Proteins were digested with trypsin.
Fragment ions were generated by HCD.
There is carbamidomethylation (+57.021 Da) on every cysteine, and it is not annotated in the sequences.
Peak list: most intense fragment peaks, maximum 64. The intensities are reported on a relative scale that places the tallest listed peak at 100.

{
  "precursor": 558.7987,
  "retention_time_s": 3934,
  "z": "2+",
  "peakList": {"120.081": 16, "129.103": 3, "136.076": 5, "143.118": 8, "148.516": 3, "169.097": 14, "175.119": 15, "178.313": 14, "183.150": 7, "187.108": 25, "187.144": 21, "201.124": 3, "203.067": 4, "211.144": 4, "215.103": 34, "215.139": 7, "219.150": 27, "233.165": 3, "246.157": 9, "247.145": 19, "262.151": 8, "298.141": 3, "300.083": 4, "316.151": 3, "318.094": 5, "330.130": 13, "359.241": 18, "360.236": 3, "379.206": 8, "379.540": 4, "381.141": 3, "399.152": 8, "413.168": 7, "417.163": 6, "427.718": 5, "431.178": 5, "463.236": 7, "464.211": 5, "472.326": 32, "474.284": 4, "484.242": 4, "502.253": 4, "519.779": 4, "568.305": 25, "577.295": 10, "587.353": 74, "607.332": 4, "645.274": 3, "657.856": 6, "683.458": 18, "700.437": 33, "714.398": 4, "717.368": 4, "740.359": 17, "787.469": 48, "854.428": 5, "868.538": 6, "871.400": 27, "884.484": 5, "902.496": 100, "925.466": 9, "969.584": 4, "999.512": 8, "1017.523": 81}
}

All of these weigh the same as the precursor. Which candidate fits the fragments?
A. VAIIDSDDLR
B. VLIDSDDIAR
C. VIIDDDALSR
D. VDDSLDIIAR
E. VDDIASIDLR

VDDSLDIIAR (D).

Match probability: 99%
Fragment annotation:
* 175.119 = y1
* 187.108 = a2
* 201.124 = internal-SL
* 203.067 = internal-DS
* 215.103 = b2
* 246.157 = y2
* 298.141 = internal-DSL-H2O
* 300.083 = internal-DDS-H2O
* 316.151 = internal-DSL
* 318.094 = internal-DDS
* 330.130 = b3
* 359.241 = y3
* 399.152 = b4-H2O
* 417.163 = b4
* 431.178 = internal-DDSL
* 472.326 = y4
* 587.353 = y5
* 645.274 = b6
* 700.437 = y6
* 787.469 = y7
* 884.484 = y8-H2O
* 902.496 = y8
* 999.512 = y9-H2O
* 1017.523 = y9